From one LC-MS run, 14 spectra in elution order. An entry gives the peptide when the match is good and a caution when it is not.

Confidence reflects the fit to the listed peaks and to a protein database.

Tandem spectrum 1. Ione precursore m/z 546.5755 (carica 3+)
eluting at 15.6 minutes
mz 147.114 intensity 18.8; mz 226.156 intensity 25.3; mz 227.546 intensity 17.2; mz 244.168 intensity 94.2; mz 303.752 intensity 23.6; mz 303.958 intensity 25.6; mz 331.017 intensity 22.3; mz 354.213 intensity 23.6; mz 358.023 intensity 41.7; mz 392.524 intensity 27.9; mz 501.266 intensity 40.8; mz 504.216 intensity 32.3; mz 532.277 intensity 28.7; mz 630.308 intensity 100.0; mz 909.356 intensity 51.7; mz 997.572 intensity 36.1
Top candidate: YDKEEDEVEEQPK
ID confidence: fairly confident, 90%
Theoretical neutral mass: 1636.7104 Da; Precursor mass error: -3.5 ppm; Share of listed intensity explained: 58%; Observed mass: 1636.705 Da
Peak identities: 147.11 y(1), 226.16 y(2)-H2O, 244.17 y(2), 354.21 y(3)-H2O, 501.27 y(4), 630.31 y(5), 909.36 b(7)

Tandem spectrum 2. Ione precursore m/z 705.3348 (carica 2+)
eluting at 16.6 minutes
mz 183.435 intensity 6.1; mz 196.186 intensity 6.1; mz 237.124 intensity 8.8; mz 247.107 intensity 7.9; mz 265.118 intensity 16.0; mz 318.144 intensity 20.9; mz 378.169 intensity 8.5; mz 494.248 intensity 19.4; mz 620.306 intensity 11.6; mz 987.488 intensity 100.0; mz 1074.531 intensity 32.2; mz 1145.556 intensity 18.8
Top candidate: YTASPSSGVSSNPR
ID confidence: tentative, 60%
Competing matches: another sequence or form [tentative, 40%]
Observed mass: 1408.655 Da
Peak identities: 237.12 a(2), 247.11 b(2)-H2O, 265.12 b(2), 318.14 b(3)-H2O, 494.25 y(10)(2+), 987.49 y(10), 1145.56 y(12)

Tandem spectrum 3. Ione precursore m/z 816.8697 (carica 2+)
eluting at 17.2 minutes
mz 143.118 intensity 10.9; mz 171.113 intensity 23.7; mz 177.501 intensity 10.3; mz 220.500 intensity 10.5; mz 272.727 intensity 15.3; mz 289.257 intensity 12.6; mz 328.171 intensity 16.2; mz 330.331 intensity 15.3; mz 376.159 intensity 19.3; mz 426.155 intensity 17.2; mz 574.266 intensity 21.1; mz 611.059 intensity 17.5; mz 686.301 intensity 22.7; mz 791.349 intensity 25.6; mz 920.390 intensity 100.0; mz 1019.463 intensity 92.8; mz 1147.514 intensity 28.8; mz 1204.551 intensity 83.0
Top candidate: VAEEGQVEQTEEER
ID confidence: fairly confident, 90%
Theoretical neutral mass: 1631.7275 Da; Precursor mass error: -1.6 ppm; Share of listed intensity explained: 71%; Observed mass: 1631.725 Da
Peak identities: 143.12 a(2), 171.11 b(2), 574.27 y(9)(2+), 791.35 y(6), 920.39 y(7), 1019.46 y(8), 1147.51 y(9), 1204.55 y(10)

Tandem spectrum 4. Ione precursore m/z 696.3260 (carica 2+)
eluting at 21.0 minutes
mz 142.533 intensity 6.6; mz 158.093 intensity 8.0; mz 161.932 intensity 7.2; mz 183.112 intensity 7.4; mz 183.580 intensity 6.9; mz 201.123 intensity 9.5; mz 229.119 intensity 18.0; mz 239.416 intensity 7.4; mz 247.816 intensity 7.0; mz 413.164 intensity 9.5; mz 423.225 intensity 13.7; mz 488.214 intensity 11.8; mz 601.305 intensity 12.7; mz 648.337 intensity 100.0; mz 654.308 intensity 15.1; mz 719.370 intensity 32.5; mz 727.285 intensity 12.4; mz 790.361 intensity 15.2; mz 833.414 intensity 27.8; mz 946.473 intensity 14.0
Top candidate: LDSDQNAPQFEK
ID confidence: fairly confident, 90%
Theoretical neutral mass: 1390.6365 Da; Precursor mass error: +0.7 ppm; Share of listed intensity explained: 65%; Observed mass: 1390.637 Da
Peak identities: 201.12 a(2), 229.12 b(2), 413.16 b(4)-H2O, 423.23 y(3), 648.34 y(5), 719.37 y(6), 727.29 b(7)-NH3, 833.41 y(7)

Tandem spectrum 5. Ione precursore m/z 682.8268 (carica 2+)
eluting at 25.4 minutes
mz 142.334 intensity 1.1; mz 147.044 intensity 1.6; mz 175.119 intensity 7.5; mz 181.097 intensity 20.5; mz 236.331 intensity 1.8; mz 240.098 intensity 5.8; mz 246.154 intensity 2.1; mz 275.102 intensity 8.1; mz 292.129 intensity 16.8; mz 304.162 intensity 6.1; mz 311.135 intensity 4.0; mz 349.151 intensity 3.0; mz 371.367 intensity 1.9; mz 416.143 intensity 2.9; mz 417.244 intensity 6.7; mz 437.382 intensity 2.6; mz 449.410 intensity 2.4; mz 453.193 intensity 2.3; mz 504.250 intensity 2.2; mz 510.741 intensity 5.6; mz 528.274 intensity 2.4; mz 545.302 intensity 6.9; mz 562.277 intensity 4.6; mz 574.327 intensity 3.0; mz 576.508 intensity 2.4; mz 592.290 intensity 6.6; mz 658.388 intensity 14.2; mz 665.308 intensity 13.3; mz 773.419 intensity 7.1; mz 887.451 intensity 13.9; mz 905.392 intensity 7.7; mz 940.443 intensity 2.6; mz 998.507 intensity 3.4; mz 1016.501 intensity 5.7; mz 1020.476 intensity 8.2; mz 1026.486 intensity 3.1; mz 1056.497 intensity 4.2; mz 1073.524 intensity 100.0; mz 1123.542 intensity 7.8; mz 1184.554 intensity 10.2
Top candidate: YQGENDLQLER
ID confidence: confident, 99%
Theoretical neutral mass: 1363.6368 Da; Precursor mass error: +1.6 ppm; Share of listed intensity explained: 67%; From protein: Tubulin beta-8 chain (TUBB8, P29516); Observed mass: 1363.639 Da
Peak identities: 175.12 y(1), 275.10 b(2)-NH3, 292.13 b(2), 304.16 y(2), 349.15 b(3), 416.14 int GEND, 417.24 y(3), 528.27 y(4)-NH3, 545.30 y(4), 592.29 y(10)-H2O(2+), 658.39 y(5), 773.42 y(6), 887.45 y(7), 1016.50 y(8), 1056.50 y(9)-NH3, 1073.52 y(9), 1184.55 y(10)-NH3

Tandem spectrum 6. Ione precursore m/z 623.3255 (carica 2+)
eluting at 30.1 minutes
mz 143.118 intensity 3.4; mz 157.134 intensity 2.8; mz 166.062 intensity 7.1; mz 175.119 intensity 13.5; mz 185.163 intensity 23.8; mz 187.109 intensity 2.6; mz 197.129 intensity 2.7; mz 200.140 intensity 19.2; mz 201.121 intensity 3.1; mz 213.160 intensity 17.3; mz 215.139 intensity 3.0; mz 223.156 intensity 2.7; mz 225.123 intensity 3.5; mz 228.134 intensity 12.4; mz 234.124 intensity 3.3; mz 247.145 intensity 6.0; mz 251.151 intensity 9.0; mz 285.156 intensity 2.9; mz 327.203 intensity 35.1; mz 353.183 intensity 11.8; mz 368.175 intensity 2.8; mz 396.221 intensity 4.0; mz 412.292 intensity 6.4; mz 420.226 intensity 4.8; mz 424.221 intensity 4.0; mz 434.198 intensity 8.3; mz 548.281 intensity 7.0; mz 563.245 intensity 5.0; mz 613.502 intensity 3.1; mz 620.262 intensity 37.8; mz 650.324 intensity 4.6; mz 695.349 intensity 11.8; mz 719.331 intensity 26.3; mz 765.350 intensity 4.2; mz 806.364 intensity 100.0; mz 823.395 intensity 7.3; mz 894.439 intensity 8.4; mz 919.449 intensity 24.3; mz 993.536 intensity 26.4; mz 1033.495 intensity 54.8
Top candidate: VININQHDHR
ID confidence: fairly confident, 90%
Theoretical neutral mass: 1244.6374 Da; Precursor mass error: -0.8 ppm; Share of listed intensity explained: 56%; Observed mass: 1244.636 Da
Peak identities: 175.12 y(1), 185.16 a(2), 200.14 int IN-CO, 213.16 b(2), 228.13 int IN, 327.20 b(3), 806.36 y(6), 919.45 y(7), 1033.50 y(8)

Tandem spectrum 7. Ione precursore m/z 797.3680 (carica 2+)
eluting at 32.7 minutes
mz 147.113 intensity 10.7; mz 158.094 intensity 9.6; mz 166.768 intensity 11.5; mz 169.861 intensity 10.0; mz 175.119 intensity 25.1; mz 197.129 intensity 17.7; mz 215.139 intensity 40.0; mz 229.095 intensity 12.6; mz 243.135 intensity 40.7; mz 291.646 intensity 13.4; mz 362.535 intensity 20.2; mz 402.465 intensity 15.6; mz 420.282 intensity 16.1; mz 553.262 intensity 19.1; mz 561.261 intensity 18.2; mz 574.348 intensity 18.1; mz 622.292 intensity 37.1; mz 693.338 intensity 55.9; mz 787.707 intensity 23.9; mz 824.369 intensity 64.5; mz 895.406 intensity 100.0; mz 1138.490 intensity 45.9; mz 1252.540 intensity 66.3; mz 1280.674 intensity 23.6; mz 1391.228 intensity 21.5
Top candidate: ELVNNEAMAANFDR
ID confidence: confident, 99%
Theoretical neutral mass: 1592.7253 Da; Precursor mass error: -2.4 ppm; Share of listed intensity explained: 70%; Observed mass: 1592.721 Da
Peak identities: 158.09 y(1)-NH3, 175.12 y(1), 215.14 a(2), 229.10 int NN, 243.14 b(2), 553.26 b(5)-NH3, 622.29 y(5), 693.34 y(6), 824.37 y(7), 895.41 y(8), 1138.49 y(10), 1252.54 y(11)

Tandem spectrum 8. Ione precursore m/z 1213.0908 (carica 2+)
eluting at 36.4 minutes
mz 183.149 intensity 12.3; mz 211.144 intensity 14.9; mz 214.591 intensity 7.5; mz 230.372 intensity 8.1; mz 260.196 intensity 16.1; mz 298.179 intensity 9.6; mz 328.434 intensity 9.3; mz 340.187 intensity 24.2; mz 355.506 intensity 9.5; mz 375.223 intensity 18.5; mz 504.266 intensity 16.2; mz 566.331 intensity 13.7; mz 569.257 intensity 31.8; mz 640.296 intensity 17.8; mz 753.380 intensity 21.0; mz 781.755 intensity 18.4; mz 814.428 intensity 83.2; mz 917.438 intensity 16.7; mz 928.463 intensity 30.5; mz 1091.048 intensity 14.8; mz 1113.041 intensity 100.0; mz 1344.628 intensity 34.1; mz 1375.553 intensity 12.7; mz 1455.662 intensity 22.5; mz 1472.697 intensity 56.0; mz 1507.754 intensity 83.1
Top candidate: TVPLENDALQETGENPNVEDLK
ID confidence: fairly confident, 90%
Theoretical neutral mass: 2424.1656 Da; Precursor mass error: +0.6 ppm; Share of listed intensity explained: 69%; Observed mass: 2424.167 Da
Peak identities: 183.15 int PL-CO, 211.14 int PL, 260.20 y(2), 298.18 b(3), 340.19 int PLE, 375.22 y(3), 504.27 y(4), 569.26 int PLEND, 640.30 int PLENDA, 814.43 y(7), 928.46 y(8), 1113.04 y(20)(2+), 1344.63 y(12), 1455.66 y(13)-NH3, 1472.70 y(13)

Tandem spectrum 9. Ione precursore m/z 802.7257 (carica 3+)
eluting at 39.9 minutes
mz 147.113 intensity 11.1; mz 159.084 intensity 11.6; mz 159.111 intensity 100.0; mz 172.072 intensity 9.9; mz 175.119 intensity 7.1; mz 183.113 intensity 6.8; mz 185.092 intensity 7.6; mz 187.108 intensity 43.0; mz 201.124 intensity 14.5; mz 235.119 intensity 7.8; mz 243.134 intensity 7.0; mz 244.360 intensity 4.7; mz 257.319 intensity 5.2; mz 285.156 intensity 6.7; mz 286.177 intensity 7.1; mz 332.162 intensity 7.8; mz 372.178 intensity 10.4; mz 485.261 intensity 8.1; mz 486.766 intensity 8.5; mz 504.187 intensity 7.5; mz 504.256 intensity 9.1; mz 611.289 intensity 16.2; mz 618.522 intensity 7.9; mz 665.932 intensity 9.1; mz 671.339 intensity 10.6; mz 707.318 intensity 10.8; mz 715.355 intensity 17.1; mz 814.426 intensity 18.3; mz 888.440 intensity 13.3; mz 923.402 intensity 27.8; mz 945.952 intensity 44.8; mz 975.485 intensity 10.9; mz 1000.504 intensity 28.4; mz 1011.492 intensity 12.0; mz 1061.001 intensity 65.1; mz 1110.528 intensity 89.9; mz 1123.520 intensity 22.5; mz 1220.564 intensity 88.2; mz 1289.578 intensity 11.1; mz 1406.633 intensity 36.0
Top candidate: SVVTEPHHIWPSLTDDQWMK
ID confidence: fairly confident, 90%
Theoretical neutral mass: 2405.1474 Da; Precursor mass error: +3.3 ppm; Share of listed intensity explained: 73%; Observed mass: 2405.155 Da
Peak identities: 147.11 y(1), 159.11 a(2), 183.11 int VT-H2O, 185.09 int PS, 187.11 b(2), 201.12 int VT, 235.12 int PH, 286.18 b(3), 372.18 int PHH, 485.26 int PHHI, 671.34 int PHHIW, 707.32 y(5), 923.40 y(7), 945.95 y(15)(2+), 1061.00 y(17)(2+), 1110.53 y(18)(2+), 1123.52 y(9), 1220.56 y(10), 1406.63 y(11)

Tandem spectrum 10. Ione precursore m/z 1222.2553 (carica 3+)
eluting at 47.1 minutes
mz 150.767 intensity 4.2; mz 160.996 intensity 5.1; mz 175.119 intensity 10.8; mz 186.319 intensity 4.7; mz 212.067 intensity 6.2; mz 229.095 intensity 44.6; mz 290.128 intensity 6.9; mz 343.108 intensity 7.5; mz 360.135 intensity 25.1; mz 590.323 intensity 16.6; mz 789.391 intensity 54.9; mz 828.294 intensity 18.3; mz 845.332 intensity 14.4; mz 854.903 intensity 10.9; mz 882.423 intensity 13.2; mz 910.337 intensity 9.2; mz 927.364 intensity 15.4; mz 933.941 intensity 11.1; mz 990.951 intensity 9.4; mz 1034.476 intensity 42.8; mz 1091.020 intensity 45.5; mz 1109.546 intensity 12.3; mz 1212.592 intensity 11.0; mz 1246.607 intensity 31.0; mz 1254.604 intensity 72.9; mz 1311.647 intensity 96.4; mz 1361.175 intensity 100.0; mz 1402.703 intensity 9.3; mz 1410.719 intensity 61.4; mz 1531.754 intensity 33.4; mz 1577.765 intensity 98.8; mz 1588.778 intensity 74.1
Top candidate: NNMQNNEVVLSQILSNASMPSFHQVYESGLGTR
ID confidence: confident, 99%
Theoretical neutral mass: 3663.7410 Da; Precursor mass error: +0.8 ppm; Share of listed intensity explained: 76%; Observed mass: 3663.744 Da
Peak identities: 175.12 y(1), 212.07 b(2)-NH3, 229.10 b(2), 343.11 b(3)-NH3, 360.14 b(3), 590.32 y(6), 789.39 y(14)(2+), 828.29 b(7)-NH3, 845.33 b(7), 854.90 y(15)(2+), 882.42 y(8), 927.36 b(8)-NH3, 933.94 y(17)(2+), 990.95 y(18)(2+), 1034.48 y(19)(2+), 1091.02 y(20)(2+), 1109.55 y(10), 1246.61 y(11), 1311.65 y(24)(2+), 1361.18 y(25)(2+), 1410.72 y(26)(2+), 1577.77 y(14)

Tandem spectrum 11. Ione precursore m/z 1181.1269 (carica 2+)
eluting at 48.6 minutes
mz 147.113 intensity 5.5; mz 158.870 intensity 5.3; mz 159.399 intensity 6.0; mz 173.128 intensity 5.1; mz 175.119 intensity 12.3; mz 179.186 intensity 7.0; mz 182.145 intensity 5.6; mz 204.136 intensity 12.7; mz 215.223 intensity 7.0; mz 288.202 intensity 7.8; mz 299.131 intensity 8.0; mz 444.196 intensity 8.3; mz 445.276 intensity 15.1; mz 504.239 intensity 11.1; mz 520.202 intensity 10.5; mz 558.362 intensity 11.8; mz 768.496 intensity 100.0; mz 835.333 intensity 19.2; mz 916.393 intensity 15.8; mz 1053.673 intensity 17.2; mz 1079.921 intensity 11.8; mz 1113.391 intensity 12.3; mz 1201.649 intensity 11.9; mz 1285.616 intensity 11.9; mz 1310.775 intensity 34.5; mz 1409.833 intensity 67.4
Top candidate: DAGFETMTVVQEATLPIILQGK
ID confidence: fairly confident, 90%
Theoretical neutral mass: 2360.2297 Da; Precursor mass error: +4.0 ppm; Share of listed intensity explained: 67%; Observed mass: 2360.239 Da
Peak identities: 147.11 y(1), 204.14 y(2), 445.28 y(4), 520.20 b(5), 558.36 y(5), 768.50 y(7), 835.33 b(8)-H2O, 1053.67 y(10), 1310.78 y(12), 1409.83 y(13)

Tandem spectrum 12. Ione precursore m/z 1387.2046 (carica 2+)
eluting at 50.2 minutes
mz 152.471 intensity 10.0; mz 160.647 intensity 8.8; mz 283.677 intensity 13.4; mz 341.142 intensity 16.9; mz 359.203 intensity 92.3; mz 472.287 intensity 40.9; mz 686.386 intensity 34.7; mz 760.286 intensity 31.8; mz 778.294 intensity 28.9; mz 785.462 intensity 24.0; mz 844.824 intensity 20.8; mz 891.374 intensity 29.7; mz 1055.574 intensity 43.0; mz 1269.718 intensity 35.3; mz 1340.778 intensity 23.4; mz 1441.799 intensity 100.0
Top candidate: LSMESDDIVENVTATLNGVVDVLPSR
ID confidence: fairly confident, 90%
Theoretical neutral mass: 2772.3851 Da; Precursor mass error: +3.4 ppm; Share of listed intensity explained: 83%; Observed mass: 2772.395 Da
Peak identities: 359.20 y(3), 472.29 y(4), 686.39 y(6), 760.29 b(7)-H2O, 778.29 b(7), 785.46 y(7), 891.37 b(8), 1055.57 y(10), 1269.72 y(12), 1441.80 y(14)

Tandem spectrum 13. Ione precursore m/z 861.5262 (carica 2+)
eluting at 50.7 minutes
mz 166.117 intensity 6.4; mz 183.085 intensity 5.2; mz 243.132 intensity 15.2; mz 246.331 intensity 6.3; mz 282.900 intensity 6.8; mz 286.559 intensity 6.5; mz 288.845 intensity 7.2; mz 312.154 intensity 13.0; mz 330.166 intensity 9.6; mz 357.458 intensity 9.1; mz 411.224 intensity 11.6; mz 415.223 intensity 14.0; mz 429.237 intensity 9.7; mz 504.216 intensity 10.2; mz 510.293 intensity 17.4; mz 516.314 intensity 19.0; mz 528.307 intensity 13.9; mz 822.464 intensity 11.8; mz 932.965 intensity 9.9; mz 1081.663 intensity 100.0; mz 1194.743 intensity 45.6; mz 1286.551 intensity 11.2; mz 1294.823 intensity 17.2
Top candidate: IESVVLPLELLQQLK
ID confidence: fairly confident, 90%
Theoretical neutral mass: 1721.0339 Da; Precursor mass error: +2.3 ppm; Share of listed intensity explained: 68%; Observed mass: 1721.038 Da
Peak identities: 243.13 b(2), 312.15 b(3)-H2O, 330.17 b(3), 411.22 b(4)-H2O, 429.24 b(4), 510.29 b(5)-H2O, 516.31 y(4), 528.31 b(5), 1081.66 y(9), 1194.74 y(10)

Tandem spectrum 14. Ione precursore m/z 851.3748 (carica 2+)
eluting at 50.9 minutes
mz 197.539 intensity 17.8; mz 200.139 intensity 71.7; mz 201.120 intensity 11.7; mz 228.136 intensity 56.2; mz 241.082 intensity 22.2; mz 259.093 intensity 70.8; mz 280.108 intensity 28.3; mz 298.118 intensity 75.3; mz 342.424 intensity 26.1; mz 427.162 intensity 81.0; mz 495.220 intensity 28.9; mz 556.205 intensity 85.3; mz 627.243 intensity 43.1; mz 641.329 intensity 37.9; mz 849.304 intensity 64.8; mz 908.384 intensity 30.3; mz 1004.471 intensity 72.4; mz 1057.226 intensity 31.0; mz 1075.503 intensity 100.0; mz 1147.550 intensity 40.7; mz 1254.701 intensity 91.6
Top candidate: [-17.0265]-QWEEAATDFFEAFK
ID confidence: fairly confident, 90%
Theoretical neutral mass: 1700.7359 Da; Precursor mass error: -0.5 ppm; Share of listed intensity explained: 59%; Observed mass: 1700.735 Da
Peak identities: 241.08 int EE-H2O, 259.09 int EE, 280.11 b(2)-H2O, 298.12 b(2), 427.16 b(3), 495.22 int FFEA, 556.21 b(4), 627.24 b(5), 641.33 y(5), 1004.47 y(8), 1075.50 y(9)

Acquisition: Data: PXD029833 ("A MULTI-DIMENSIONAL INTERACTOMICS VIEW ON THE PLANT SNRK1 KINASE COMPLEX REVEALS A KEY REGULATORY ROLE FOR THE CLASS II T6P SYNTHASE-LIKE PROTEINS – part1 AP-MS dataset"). Sample origin: Arabidopsis thaliana. The digestion used trypsin.